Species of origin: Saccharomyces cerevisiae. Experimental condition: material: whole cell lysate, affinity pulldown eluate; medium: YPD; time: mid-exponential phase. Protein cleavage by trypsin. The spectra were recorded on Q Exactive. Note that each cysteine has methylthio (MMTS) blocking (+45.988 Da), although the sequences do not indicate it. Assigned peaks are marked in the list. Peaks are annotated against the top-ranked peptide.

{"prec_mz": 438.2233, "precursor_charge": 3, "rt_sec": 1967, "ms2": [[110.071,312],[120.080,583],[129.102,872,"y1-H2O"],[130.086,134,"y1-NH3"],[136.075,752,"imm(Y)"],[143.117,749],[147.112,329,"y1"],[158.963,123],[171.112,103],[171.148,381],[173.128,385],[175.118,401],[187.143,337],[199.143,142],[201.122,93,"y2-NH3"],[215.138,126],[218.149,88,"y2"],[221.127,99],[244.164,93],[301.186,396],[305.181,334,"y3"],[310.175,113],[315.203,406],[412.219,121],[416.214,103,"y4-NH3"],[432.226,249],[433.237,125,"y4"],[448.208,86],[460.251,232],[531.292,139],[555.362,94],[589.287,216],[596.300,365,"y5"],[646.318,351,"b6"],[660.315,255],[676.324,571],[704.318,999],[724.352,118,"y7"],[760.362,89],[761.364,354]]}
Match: LKEAM[+15.9949]GAYQSAK (confidence 0.99)
Precursor error: -0.9 ppm; Bonds covered: 7 of 11; Taxon: Saccharomyces cerevisiae; Measured neutral mass: 1311.648 Da